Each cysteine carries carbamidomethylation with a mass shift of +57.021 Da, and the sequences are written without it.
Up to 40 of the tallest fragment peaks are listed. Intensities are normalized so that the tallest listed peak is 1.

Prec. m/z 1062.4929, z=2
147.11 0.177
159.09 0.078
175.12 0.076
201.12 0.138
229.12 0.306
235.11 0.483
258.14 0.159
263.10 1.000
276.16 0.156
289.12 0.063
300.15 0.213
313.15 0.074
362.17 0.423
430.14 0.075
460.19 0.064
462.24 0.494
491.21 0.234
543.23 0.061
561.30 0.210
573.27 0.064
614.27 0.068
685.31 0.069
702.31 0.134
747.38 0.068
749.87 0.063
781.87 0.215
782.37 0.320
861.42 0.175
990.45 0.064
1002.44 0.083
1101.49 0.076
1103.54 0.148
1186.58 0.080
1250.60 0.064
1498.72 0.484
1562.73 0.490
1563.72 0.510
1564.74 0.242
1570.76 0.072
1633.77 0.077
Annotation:
147.11  y1
276.16  y2
462.24  y3
561.30  y4
747.38  y5
861.42  y6
990.45  y7
1103.54  y8
1250.60  y9
1562.73  y12
781.87  y12^2
1633.77  y13
263.10  b2
362.17  b3
491.21  b4
258.14  y2-H2O
1186.58  y9-CH4SO
749.87  y12-CH4SO^2
235.11  a2
201.12  internal VE-CO
229.12  internal VE
300.15  internal VEA
313.15  internal PSQ
460.19  internal PSQM(+15.99)
573.27  internal PSQM(+15.99)L
702.31  internal PSQM(+15.99)LE
159.09  W immonium
782.37  y12^2 isotope
Top candidate: DFVEAPSQM(+15.99)LENWVWEK, high, 99%
Formula: C97H138N22O30S | Calculated monoisotopic mass: 2122.9670 Da | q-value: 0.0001 | Organism: Mus musculus

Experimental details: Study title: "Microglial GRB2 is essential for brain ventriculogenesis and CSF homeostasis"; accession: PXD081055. Taxonomy: Mus musculus. The sample: material: whole brain; genotype: wild type (Grb2 fl/fl control). The proteins underwent trypsin digestion. The instrument in this experiment was Q Exactive Plus; ions were fragmented by HCD.